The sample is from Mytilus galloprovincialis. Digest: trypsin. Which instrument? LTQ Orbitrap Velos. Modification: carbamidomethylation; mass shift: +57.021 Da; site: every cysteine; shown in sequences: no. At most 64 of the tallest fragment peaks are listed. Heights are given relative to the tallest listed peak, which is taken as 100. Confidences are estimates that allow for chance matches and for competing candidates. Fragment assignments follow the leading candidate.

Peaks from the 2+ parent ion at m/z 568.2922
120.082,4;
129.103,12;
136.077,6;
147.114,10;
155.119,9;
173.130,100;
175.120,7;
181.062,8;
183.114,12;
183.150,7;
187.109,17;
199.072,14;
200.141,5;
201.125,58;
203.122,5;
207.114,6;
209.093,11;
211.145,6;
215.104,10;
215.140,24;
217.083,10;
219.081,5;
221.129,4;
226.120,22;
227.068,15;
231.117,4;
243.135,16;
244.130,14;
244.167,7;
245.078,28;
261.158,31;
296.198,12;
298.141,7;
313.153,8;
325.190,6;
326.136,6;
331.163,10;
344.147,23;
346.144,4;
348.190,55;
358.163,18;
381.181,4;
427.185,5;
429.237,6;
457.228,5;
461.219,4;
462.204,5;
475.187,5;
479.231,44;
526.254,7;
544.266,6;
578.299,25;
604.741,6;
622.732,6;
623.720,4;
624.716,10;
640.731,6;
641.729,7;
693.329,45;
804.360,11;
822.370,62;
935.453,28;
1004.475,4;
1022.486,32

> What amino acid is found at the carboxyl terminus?
K, lysine.

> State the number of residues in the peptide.
Peptide length = 10 residues.

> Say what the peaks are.
129.103 y1-H2O; 147.114 y1; 173.130 a2; 183.114 b2-H2O; 187.109 internal-DV-CO; 201.125 b2; 203.122 internal-VM-CO; 215.104 internal-DV; 215.140 internal-IE-CO; 217.083 internal-ED-CO; 219.081 internal-MS; 227.068 internal-ED-H2O; 231.117 internal-VM; 243.135 internal-IE; 244.130 y2-NH3; 245.078 internal-ED; 261.158 y2; 296.198 b3-H2O; 326.136 internal-EDV-H2O; 331.163 y3-NH3; 344.147 internal-EDV; 346.144 internal-DVM; 348.190 y3; 358.163 internal-IED; 461.219 y4-H2O; 462.204 y4-NH3; 475.187 internal-EDVM; 479.231 y4; 578.299 y5; 693.329 y6; 804.360 y7-H2O; 822.370 y7; 935.453 y8; 1004.475 y9-H2O; 1022.486 y9

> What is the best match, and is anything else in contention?
LSIEDVMSNK
Assignment confidence: secure

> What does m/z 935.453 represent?
The signal at m/z 935.453 is annotated y8: the last 8 residues (IEDVMSNK), charge 1+.

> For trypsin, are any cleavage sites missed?
Zero missed sites.